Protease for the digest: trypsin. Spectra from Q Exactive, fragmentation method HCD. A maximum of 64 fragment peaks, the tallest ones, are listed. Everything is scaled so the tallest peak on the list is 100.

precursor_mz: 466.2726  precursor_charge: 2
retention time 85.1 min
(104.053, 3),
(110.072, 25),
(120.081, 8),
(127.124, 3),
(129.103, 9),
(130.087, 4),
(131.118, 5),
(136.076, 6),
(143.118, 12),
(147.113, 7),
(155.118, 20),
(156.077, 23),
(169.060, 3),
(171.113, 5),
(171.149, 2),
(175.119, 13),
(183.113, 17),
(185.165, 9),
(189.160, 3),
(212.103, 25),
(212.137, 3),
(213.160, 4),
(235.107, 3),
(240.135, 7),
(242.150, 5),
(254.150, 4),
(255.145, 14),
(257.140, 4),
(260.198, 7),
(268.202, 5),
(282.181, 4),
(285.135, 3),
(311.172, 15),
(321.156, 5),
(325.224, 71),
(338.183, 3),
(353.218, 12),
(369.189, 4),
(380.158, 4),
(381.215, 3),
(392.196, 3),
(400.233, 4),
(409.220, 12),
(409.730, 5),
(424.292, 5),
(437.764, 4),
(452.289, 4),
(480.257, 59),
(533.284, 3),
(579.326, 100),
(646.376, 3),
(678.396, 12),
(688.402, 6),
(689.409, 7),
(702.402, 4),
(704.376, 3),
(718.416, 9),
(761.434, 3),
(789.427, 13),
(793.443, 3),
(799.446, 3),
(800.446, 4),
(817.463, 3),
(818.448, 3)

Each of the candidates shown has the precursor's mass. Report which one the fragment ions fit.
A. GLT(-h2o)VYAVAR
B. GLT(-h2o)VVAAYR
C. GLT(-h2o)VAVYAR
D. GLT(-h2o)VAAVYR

(B)
Matches (b and y ions) = 9 for A, 13 for B, 10 for C and 10 for D.

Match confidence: highly likely, 90%
Peak identities: 579.326 is y5; 325.224 is a4; 480.257 is y4; 175.119 is y1; 409.220 is y3; 678.396 is y6; 143.118 is a2; 353.218 is b4; 136.076 is Imm-Y; 321.156 is y2-17; 424.292 is a5; 171.113 is b2; 242.150 is internal VAA; 254.150 is b3; 452.289 is b5; 282.181 is internal T(-h2o)VV; 437.764 is y8(2+); 338.183 is y2; 761.434 is y7; 381.215 is y7(2+); 392.196 is y3-17